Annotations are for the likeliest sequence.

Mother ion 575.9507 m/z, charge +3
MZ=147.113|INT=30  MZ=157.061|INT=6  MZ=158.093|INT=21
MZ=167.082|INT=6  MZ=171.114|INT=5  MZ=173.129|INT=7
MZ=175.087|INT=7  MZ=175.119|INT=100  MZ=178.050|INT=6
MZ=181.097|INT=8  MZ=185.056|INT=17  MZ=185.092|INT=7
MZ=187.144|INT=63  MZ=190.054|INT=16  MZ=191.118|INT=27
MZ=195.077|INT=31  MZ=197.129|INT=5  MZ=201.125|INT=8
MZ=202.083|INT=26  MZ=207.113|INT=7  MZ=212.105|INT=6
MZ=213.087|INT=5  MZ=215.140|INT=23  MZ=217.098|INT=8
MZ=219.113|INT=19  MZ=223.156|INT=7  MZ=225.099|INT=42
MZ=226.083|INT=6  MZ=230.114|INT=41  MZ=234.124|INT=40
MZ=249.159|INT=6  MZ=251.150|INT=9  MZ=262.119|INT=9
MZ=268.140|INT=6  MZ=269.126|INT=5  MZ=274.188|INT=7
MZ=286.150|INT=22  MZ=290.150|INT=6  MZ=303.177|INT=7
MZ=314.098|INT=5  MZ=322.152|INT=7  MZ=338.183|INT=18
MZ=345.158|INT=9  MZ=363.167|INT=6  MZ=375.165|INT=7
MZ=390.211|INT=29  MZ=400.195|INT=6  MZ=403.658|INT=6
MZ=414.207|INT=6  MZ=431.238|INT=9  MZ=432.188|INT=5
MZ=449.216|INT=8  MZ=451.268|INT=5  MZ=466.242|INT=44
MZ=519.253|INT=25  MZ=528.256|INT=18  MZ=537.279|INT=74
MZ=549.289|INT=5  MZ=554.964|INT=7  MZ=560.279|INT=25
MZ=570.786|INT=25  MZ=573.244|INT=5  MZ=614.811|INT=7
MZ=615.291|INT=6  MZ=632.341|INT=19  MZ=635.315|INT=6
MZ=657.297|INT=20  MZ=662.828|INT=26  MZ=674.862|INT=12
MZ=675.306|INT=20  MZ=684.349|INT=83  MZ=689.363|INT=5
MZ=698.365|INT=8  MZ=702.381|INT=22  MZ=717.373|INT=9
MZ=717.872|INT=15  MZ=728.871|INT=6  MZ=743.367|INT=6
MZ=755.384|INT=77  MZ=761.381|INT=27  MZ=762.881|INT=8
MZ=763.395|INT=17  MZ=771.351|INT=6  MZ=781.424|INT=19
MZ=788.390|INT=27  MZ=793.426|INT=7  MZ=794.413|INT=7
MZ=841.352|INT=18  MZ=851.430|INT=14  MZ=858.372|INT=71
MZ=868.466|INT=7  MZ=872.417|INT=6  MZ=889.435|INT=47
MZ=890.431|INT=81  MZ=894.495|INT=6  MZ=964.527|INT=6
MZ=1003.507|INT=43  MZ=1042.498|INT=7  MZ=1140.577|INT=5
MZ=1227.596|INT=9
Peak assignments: 175.119 is y(1), 890.431 is y(8), 1003.507 is y(9), 230.114 is b(2), 390.211 is y(4), 761.381 is y(7), 662.828 is y(12)++, 570.786 is y(10)++, 519.253 is y(5), 158.093 is y(1)-NH3, 632.341 is y(6), 338.183 is int. SHL, 1227.596 is y(11), 322.152 is int. PSH, 872.417 is y(8)-H2O, 743.367 is y(7)-H2O, 212.105 is b(2)-H2O, 213.087 is b(2)-NH3
Rank 1: TQATPSHLEELEGSAR
Confidence: 0.99
PTMs: none
Formula: C71H116N22O28
Monoisotopic mass: 1724.8329 Da
Share of listed intensity explained: 27%
Backbone bonds with an ion: 11 of 15
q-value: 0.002
Taxon: Equus caballus
Order taken from the database: T1-Q2, A3-T4, G13-A15
Another precursor seems to contribute: SNEQRQDIAFAYQR (3+), giving 202.083 is b(2), 303.177 is y(2), 466.242 is y(3), 537.279 is y(4), 684.349 is y(5), 755.384 is y(6), 858.372 is b(7), 868.466 is y(7), 1042.498 is b(9)

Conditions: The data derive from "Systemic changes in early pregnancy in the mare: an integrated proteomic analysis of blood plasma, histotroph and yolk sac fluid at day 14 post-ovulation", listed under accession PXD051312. Material from Equus caballus was analysed. Digestion of the proteins employed trypsin. Fragmentation used: HCD.